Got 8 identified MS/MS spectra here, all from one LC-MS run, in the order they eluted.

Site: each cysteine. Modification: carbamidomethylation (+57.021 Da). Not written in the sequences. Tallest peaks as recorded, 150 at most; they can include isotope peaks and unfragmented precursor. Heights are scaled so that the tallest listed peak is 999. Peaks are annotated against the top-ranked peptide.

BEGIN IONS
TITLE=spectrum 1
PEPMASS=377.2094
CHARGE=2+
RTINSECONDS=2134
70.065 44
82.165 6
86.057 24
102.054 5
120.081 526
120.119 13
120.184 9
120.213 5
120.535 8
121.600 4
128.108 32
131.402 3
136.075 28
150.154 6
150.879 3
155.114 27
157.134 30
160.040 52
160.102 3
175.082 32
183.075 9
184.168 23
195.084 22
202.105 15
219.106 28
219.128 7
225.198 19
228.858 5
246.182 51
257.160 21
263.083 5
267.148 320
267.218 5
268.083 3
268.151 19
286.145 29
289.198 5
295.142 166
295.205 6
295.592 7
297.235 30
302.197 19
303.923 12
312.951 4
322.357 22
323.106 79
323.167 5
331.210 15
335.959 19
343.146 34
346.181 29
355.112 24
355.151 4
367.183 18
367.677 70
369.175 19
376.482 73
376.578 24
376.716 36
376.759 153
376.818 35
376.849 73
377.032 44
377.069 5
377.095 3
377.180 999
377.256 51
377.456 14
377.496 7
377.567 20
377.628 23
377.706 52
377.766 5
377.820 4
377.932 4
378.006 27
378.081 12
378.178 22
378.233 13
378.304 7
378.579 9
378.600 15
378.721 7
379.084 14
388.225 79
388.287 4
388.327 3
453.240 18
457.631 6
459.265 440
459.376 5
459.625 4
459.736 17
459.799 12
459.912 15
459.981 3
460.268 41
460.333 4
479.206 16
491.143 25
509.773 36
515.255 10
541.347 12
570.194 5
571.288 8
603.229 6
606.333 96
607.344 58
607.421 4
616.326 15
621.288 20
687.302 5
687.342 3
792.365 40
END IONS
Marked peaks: 120.081 imm. F, 257.160 y2-NH3, 267.148 a2, 268.151 a2 iso1, 295.142 b2, 331.210 y3, 388.225 y4, 459.265 y5, 606.333 y6
Ranking: {"FFAGGVR": "90%"}
PTMs: none
Formula: C36H52N10O8
Precursor mass error: +9.7 ppm

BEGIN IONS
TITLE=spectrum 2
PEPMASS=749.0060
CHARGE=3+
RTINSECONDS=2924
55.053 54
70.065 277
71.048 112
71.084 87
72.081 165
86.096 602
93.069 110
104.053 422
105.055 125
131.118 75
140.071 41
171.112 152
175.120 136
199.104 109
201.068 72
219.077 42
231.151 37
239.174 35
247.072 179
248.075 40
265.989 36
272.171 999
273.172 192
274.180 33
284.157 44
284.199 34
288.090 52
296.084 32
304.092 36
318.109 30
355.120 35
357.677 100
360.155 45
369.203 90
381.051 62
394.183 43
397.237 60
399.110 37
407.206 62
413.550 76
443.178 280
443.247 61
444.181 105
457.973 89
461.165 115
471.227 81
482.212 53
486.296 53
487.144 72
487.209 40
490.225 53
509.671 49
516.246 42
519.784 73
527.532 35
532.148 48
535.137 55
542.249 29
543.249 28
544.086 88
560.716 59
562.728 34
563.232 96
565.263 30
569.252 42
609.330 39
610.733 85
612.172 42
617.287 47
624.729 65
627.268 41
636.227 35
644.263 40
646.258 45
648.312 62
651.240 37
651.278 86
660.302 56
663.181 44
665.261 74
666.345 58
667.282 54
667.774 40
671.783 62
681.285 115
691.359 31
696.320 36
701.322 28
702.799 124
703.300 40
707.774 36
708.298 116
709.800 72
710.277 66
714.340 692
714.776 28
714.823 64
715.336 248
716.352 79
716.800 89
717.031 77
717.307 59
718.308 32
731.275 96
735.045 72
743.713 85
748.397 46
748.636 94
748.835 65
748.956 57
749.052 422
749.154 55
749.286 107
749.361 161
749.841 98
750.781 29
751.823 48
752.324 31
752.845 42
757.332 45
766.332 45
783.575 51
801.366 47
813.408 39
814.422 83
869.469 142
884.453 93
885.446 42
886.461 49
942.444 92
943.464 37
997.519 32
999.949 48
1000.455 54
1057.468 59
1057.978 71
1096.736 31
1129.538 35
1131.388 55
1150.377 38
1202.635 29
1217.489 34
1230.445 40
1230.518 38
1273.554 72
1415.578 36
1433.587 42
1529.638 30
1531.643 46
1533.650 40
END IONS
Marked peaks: 70.065 imm. P, 72.081 imm. V, 86.096 imm. L/I, 104.053 imm. M, 171.112 internal AV, 175.120 y1, 219.077 a2, 247.072 b2, 248.075 b2 iso1, 272.171 y2, 273.172 y2 iso1, 284.199 internal VIA, 357.677 y6²⁺, 407.206 y7²⁺, 443.178 internal PTED, 444.181 internal PTED iso1, 516.246 y4, 617.287 y5, 624.729 b11²⁺, 663.181 b6, 681.285 b12²⁺, 696.320 y6-H2O, 708.298 b13-NH3²⁺, 714.340 y6, 716.800 b13²⁺, 717.307 b13²⁺ iso1, 757.332 b14-H2O²⁺, 766.332 b14²⁺, 813.408 y7, 884.453 y8, 942.444 y17²⁺, 997.519 y9, 999.949 y18²⁺, 1000.455 y18²⁺ iso1, 1057.468 y19²⁺, 1057.978 y19²⁺ iso1, 1131.388 b10-H2O, 1230.445 b11-H2O, 1415.578 b13-NH3, 1531.643 b14
Ranking: {"MDDDGEQDDKVIAVPTEDPR": "99%"}
PTMs: none
Formula: C91H145N25O39S
Precursor mass error: +4.9 ppm

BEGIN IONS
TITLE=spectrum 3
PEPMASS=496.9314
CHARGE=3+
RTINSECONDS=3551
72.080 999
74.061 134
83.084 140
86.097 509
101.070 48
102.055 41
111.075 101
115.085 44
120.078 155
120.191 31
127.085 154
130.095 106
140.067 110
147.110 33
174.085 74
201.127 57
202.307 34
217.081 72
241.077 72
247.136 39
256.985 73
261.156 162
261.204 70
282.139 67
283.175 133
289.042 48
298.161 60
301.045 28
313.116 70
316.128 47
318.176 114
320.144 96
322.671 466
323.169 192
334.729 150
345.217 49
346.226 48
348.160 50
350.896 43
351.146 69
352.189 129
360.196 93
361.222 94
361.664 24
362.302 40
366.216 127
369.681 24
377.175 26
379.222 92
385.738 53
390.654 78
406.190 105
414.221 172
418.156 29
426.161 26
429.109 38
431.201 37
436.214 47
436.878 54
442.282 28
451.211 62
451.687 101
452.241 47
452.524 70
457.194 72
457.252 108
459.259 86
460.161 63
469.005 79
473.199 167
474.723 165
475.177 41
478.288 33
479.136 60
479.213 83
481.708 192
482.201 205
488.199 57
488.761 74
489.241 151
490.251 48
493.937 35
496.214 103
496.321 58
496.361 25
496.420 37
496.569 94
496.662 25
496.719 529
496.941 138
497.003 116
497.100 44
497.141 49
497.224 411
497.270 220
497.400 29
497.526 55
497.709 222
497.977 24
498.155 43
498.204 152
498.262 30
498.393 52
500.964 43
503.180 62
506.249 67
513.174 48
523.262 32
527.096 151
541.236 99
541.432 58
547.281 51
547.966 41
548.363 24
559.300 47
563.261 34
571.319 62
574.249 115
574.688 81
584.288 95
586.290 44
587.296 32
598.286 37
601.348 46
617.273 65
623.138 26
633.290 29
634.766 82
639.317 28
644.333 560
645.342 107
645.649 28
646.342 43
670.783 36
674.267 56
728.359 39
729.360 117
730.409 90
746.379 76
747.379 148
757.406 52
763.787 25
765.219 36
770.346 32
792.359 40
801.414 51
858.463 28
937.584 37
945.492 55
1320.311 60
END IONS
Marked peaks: 72.080 imm. V, 74.061 imm. T, 86.097 imm. L/I, 101.070 a1, 102.055 imm. E, 120.078 imm. F, 322.671 y6²⁺, 323.169 y6²⁺ iso1, 361.222 y3, 547.281 y5, 633.290 b6, 644.333 y6, 645.342 y6 iso1, 646.342 y6 iso2, 729.360 b7-NH3, 746.379 b7
Ranking: {"QFTAGQLVPGEVSR": "85%"}
PTMs: none
Formula: C65H105N19O21
Precursor mass error: -0.6 ppm

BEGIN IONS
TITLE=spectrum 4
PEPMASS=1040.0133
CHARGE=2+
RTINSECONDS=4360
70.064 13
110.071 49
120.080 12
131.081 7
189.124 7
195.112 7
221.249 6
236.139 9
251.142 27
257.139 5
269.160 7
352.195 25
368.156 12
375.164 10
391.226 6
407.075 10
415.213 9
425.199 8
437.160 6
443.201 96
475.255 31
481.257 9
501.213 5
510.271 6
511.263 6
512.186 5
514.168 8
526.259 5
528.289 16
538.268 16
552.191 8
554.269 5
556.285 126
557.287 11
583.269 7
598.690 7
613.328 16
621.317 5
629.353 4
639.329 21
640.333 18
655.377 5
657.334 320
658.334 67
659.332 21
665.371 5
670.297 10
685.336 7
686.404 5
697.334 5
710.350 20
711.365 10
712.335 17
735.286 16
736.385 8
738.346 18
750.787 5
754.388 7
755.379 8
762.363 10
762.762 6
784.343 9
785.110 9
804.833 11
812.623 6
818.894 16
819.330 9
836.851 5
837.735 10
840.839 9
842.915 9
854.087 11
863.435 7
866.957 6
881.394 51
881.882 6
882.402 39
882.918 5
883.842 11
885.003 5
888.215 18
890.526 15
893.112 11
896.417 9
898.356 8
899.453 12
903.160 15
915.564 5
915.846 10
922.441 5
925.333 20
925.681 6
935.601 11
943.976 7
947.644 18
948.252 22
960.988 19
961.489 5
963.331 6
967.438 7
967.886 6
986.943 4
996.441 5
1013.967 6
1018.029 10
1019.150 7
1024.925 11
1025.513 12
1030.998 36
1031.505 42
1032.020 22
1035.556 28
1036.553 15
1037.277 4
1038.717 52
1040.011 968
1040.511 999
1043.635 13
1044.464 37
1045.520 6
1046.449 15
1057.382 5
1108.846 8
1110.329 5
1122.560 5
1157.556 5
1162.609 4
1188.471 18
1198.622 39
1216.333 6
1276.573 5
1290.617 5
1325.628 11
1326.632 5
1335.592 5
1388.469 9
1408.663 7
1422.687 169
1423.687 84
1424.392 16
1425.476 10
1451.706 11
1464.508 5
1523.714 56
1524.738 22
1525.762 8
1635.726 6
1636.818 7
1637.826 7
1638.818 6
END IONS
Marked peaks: 70.064 imm. P, 110.071 imm. H, 120.080 imm. F, 131.081 a2, 195.112 internal PP, 352.195 internal HLT, 375.164 internal YPGG, 425.199 y3, 443.201 b4, 528.289 a5, 538.268 b5-H2O, 556.285 b5, 557.287 b5 iso1, 583.269 y5, 639.329 b6-H2O, 657.334 b6, 658.334 b6 iso1, 659.332 b6 iso2, 670.297 y6, 736.385 b7-H2O, 754.388 b7, 762.363 y15²⁺, 784.343 y8, 818.894 b17-H2O²⁺, 881.394 y9, 882.402 y9 iso1, 960.988 y18²⁺, 961.489 y18²⁺ iso1, 1030.998 p-H2O²⁺, 1031.505 p-H2O²⁺ iso1, 1035.556 b10, 1036.553 b10 iso1, 1040.011 p²⁺, 1040.511 p²⁺ iso1, 1044.464 y10, 1157.556 y11, 1198.622 b11, 1325.628 y13, 1326.632 y13 iso1, 1422.687 y14, 1423.687 y14 iso1, 1523.714 y15, 1636.818 y16, 1637.826 y16 iso1, 1638.818 y16 iso2
Ranking: {"SAFHLTPPAIYPGGSSAYDK": "99%"}
PTMs: none
Formula: C96H139N23O29
Precursor mass error: +0.5 ppm

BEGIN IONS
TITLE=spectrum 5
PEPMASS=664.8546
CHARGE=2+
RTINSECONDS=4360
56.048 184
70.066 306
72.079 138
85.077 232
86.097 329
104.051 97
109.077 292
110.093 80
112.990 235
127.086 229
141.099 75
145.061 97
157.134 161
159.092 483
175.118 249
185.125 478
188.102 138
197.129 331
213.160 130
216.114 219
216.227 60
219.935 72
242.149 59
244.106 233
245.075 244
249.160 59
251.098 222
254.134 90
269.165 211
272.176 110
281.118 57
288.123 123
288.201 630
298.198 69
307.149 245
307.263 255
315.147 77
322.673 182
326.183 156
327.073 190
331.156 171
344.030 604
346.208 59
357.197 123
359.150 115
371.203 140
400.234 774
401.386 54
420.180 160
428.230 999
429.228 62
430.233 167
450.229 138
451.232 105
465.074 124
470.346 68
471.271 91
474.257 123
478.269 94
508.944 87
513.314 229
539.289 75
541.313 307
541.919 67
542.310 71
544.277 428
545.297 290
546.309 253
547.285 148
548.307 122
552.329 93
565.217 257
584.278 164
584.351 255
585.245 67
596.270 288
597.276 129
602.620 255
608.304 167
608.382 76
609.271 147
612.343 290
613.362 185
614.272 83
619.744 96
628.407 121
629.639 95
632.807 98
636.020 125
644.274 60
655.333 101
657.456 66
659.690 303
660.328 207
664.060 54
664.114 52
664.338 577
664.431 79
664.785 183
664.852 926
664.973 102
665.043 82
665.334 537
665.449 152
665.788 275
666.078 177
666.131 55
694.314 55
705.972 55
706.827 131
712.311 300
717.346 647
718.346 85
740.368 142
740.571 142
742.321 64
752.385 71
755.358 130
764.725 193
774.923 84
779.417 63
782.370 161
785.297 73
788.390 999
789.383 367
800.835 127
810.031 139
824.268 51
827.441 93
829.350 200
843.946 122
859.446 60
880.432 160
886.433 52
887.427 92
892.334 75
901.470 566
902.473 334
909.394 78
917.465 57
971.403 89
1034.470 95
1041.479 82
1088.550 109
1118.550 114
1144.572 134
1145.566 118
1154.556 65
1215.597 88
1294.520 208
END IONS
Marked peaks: 86.097 imm. L/I, 157.134 a2, 159.092 imm. W, 175.118 y1, 185.125 b2, 242.149 b3, 288.201 y2, 371.203 internal WLA, 400.234 a4, 428.230 b4, 474.257 y4, 513.314 a5, 541.313 b5, 544.277 y10²⁺, 545.297 y5, 584.351 a6, 608.304 y12²⁺, 612.343 b6, 660.328 y6, 664.852 p²⁺, 717.346 y7, 718.346 y7 iso1, 788.390 y8, 901.470 y9, 902.473 y9 iso1, 1041.479 b11, 1144.572 y11, 1145.566 y11 iso1, 1154.556 b12, 1215.597 y12
Ranking: {"LAGWLAGDAADLR": "99%"}
PTMs: none
Formula: C59H93N17O18
Precursor mass error: +4.7 ppm

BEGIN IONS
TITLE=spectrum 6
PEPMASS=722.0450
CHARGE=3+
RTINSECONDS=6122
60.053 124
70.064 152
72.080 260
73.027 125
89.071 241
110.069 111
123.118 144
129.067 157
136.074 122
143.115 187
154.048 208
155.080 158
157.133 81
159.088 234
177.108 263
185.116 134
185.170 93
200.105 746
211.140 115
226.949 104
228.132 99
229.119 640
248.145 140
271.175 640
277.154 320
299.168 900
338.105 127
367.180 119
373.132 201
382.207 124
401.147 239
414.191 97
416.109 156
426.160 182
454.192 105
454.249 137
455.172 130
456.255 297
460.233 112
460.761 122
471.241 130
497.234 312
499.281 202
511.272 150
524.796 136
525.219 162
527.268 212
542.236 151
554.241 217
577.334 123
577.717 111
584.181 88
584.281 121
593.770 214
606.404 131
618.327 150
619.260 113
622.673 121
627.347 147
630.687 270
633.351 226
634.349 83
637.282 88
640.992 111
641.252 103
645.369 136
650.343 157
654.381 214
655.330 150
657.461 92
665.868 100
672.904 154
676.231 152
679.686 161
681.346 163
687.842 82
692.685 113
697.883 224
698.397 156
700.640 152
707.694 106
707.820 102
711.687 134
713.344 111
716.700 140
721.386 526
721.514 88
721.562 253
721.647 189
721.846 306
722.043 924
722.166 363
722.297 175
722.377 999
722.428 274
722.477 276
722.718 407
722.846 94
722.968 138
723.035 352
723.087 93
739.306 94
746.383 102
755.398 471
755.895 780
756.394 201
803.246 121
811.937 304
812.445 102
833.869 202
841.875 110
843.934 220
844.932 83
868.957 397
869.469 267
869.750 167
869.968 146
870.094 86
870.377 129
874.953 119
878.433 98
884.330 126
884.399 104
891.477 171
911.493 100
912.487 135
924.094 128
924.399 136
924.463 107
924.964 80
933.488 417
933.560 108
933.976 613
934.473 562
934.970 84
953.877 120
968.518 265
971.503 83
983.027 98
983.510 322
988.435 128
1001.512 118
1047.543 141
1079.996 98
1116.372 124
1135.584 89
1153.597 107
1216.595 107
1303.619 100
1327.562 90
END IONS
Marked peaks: 72.080 imm. V, 110.069 imm. H, 129.067 b2, 200.105 b3, 271.175 a4, 299.168 b4, 456.255 y9²⁺, 627.347 a7, 633.351 y12²⁺, 655.330 b7, 697.883 y13²⁺, 722.043 p³⁺, 722.377 p³⁺ iso1, 722.718 p³⁺ iso2, 746.383 y14-H2O²⁺, 755.398 y14²⁺, 755.895 y14²⁺ iso1, 756.394 y14²⁺ iso2, 811.937 y15²⁺, 812.445 y15²⁺ iso1, 868.957 y16²⁺, 911.493 y9, 924.463 y17-H2O²⁺, 924.964 y17-H2O²⁺ iso1, 933.488 y17²⁺, 983.027 y18²⁺, 1135.584 y11-NH3
Ranking: {"AGAVENLDEIIQAAHGVMVAR": "90%"}
PTMs: none
Formula: C92H154N28O30S
Precursor mass error: +1.2 ppm

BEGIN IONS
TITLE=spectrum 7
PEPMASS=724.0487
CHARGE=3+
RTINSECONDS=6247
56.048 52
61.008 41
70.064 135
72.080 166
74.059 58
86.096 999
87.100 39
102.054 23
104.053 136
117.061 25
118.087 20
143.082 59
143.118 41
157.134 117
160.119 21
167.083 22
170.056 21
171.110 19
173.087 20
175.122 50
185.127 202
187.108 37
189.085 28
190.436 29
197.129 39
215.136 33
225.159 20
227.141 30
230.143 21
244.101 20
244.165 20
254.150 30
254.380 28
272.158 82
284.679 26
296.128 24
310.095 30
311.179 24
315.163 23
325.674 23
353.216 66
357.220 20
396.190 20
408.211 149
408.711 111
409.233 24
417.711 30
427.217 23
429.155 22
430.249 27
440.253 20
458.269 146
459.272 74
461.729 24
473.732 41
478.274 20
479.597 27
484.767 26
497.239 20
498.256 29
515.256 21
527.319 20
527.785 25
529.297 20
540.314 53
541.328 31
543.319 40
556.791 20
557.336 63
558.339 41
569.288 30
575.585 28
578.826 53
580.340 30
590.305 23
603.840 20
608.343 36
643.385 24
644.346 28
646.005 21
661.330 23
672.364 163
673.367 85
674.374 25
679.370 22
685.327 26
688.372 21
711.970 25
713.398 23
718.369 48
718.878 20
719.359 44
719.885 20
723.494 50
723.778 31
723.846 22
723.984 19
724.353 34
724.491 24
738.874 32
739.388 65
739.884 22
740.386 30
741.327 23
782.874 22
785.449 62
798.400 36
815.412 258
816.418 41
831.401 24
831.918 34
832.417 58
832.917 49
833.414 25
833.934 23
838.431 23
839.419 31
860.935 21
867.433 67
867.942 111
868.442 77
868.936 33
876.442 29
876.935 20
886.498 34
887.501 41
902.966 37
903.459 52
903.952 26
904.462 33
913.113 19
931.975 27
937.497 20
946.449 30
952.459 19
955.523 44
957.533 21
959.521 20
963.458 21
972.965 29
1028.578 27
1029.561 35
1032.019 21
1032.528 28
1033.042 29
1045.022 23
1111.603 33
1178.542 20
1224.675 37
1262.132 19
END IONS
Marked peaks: 70.064 imm. P, 72.080 imm. V, 74.059 imm. T, 86.096 imm. L/I, 87.100 imm. L/I iso1, 102.054 imm. E, 104.053 imm. M, 157.134 a2, 175.122 y1, 185.127 b2, 187.108 internal SV, 408.211 y8²⁺, 408.711 y8²⁺ iso1, 473.732 y9²⁺, 661.330 y6, 718.369 y7, 798.400 y8-NH3, 815.412 y8, 816.418 y8 iso1, 946.449 y9, 1111.603 b11, 1224.675 b12
Ranking: {"ALLGQTEIDLGIMPGWGGSVR": "90%"}
PTMs: none
Formula: C96H156N26O29S
Precursor mass error: -0.4 ppm

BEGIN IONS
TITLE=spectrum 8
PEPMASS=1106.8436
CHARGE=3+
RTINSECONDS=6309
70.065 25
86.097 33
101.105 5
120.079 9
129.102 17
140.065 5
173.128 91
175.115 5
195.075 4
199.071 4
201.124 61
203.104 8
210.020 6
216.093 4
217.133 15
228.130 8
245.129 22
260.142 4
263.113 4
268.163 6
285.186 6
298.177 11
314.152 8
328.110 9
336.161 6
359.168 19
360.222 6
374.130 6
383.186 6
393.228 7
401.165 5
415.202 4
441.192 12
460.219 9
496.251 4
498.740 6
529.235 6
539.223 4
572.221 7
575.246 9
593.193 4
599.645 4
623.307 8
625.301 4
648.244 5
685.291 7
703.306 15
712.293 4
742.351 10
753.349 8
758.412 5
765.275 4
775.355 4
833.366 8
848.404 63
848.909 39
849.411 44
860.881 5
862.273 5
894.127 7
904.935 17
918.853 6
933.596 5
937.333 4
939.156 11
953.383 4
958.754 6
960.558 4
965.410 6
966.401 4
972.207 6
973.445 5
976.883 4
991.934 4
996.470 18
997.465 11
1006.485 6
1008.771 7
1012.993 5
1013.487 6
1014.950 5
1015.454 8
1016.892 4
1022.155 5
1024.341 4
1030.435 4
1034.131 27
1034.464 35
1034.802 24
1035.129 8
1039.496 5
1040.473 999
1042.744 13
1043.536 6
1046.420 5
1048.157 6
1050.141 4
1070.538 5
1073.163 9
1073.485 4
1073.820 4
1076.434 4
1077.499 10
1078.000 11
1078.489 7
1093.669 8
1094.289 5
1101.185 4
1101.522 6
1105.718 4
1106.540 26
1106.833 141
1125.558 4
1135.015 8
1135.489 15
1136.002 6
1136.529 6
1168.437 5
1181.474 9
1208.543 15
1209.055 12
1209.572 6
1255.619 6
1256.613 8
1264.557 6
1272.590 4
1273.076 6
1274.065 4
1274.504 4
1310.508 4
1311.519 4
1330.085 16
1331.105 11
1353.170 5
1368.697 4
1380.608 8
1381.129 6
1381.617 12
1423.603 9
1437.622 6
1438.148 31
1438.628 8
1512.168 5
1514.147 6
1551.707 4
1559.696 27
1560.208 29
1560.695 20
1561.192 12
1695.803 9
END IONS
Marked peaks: 70.065 imm. P, 86.097 imm. L/I, 101.105 imm. K, 120.079 imm. F, 173.128 a2, 175.115 y1, 201.124 b2, 298.177 b3, 328.110 internal PDD, 359.168 internal PFN, 393.228 y3, 460.219 internal PFNT, 498.740 y8²⁺, 575.246 internal PFNTD, 623.307 y5, 703.306 internal PFNTDQ, 742.351 y12²⁺, 775.355 b7, 848.404 y14²⁺, 848.909 y14²⁺ iso1, 849.411 y14²⁺ iso2, 904.935 y15²⁺, 996.470 y8, 997.465 y8 iso1, 1012.993 y17²⁺, 1013.487 y17²⁺ iso1, 1073.163 y27³⁺, 1077.499 y18²⁺, 1078.000 y18²⁺ iso1, 1106.833 p³⁺, 1135.015 y19²⁺, 1208.543 y20²⁺, 1209.055 y20²⁺ iso1, 1255.619 y10, 1256.613 y10 iso1, 1272.590 y21²⁺, 1330.085 y22²⁺, 1368.697 y11, 1380.608 y23²⁺, 1381.617 b12, 1437.622 y24²⁺, 1559.696 y26²⁺, 1560.208 y26²⁺ iso1, 1695.803 y14
Ranking: {"TVPFNTDQFDESEIPDDIMKFPETEAFR": "90%"}
PTMs: none
Formula: C148H216N34O51S
Precursor mass error: +0.5 ppm

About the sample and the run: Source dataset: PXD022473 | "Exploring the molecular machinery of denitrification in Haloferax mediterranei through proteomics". The sample was sourced from Haloferax mediterranei ATCC 33500. Digestion enzyme: trypsin. Dissociation method: CID.